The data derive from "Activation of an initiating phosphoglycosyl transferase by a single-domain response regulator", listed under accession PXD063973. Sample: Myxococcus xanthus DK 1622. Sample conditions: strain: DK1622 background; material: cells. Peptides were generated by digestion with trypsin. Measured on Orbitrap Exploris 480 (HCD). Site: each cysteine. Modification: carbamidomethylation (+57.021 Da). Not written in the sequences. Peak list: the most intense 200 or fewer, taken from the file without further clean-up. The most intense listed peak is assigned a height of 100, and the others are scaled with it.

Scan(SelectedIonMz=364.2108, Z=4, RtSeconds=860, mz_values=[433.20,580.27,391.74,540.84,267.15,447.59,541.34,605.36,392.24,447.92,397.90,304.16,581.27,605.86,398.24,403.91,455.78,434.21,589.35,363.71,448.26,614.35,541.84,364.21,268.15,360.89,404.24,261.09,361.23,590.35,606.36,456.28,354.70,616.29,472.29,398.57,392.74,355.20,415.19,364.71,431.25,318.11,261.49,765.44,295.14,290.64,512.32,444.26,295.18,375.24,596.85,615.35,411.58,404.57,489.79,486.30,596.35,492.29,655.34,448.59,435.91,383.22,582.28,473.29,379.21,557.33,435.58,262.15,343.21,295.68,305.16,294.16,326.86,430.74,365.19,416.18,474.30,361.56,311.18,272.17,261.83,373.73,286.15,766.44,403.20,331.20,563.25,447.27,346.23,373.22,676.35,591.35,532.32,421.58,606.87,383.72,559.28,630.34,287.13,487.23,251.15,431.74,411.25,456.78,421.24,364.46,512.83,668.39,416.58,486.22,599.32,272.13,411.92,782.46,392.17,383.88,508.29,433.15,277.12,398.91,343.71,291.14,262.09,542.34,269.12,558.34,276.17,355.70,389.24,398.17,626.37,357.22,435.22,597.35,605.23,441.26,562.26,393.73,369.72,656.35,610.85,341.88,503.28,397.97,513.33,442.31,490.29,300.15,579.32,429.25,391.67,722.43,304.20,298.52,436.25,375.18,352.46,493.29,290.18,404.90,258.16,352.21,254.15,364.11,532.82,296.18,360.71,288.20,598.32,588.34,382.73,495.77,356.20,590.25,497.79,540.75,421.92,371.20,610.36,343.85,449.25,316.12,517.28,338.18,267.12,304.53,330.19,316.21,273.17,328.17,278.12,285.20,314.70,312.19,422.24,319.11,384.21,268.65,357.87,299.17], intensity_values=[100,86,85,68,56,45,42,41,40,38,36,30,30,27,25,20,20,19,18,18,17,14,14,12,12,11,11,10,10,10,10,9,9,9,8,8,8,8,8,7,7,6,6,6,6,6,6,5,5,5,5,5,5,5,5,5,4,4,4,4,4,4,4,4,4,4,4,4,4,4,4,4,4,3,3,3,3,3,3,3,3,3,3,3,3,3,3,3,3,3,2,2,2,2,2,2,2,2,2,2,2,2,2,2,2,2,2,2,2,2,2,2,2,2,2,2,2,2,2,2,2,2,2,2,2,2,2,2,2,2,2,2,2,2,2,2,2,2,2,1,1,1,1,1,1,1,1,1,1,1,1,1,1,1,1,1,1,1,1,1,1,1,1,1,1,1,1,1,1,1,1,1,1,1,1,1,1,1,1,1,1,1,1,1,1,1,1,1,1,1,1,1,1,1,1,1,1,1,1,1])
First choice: LMEGLKPGRPVTR
ID confidence: fairly high, 90%
Mods: none
Share of listed intensity explained: 46%
Bond coverage: 11 of 12
Taxon: Myxococcus xanthus
Neutral mass: 1452.814 Da
Residues the ladder does not order: T12-R13
Fragment assignments: y2-H2O (258.16); y7^3 (261.49); y7^3 13C (261.83); y2 (276.17); int(EGL) (300.15); int(PGR) (311.18); int(PGR) 13C (312.19); y5^2 (314.70); int(MEG) (318.11); y9^3 (341.88); y6^2 (343.21); y6^2 13C (343.71); y10^3 (360.89); y10^3 13C (361.23); y10^3 13C2 (361.56); prec^4 (364.21); prec^4 13C (364.46); y3 (375.24); y7-H2O^2 (382.73); y7-NH3^2 (383.22); y7-NH3^2 13C (383.72); y7^2 (391.74); y7^2 13C (392.24); y7^2 13C2 (392.74); y11^3 (403.91); y11^3 13C (404.24); y11^3 13C2 (404.57); y8-NH3^2 (447.27); y12^3 (447.59); y12^3 13C (447.92); y12^3 13C2 (448.26); y12^3 13C3 (448.59); y8^2 (455.78); y8^2 13C (456.28); y8^2 13C2 (456.78); y4 (472.29); y4 13C (473.29); y9^2 (512.32); y9^2 13C (512.83); y9^2 13C2 (513.33); y10-NH3^2 (532.32); y10-NH3^2 13C (532.82); y10^2 (540.84); y10^2 13C (541.34); y10^2 13C2 (541.84); y10^2 13C3 (542.34); y11-H2O^2 (596.35); y11-NH3^2 (596.85); y11-NH3^2 13C (597.35); y11^2 (605.36); y11^2 13C (605.86); y11^2 13C2 (606.36); y11^2 13C3 (606.87); y6-NH3 (668.39); y7-NH3 (765.44); y7-NH3 13C (766.44); y7 (782.46)